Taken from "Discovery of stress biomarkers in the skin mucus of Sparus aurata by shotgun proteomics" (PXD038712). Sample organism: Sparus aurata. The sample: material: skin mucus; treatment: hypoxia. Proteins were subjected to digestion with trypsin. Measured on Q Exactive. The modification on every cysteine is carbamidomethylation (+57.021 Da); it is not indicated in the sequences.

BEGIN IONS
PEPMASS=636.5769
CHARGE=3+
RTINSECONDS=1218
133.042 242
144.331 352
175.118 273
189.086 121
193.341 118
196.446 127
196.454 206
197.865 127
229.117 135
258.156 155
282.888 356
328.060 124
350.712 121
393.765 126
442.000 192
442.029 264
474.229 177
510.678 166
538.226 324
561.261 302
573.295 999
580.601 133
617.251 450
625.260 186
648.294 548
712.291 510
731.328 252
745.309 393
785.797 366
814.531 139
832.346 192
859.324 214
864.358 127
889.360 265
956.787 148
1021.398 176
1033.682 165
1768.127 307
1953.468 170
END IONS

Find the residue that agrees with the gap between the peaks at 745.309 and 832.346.
The observed gap, 87.037, agrees with the residue mass of serine (S), 87.032.

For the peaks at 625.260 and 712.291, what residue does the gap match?
For a gap of 87.031, the match is serine (S), with residue mass 87.032.

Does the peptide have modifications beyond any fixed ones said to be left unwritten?
Reportable modification: yes; oxidation on M10 and oxidation on M15.

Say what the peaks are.
175.12 is y1, 538.23 is y4, 625.26 is y5, 712.29 is y6, 859.32 is y7, 617.25 is b5, 745.31 is b6, 832.35 is b7, 889.36 is b8, 474.23 is y4-CH4SO, 561.26 is y5-CH4SO, 648.29 is y6-CH4SO, 258.16 is a2, 133.04 is imm. C(cam)

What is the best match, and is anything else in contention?
1) ERDTDQSGCM[Oxidation]SSSEM[Oxidation]R (confidence 0.99)

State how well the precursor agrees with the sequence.
The expected m/z is 636.5770, making the error -0.1 ppm.

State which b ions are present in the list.
b5, b6, b7 and b8.

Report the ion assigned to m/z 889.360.
The peak at m/z 889.360 comes from b8, that is, the first 8 residues (ERDTDQSG), charge 1+.

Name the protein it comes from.
Calpain-2 catalytic subunit (LOC115597147, A0A671YMV5), residues 613 to 628.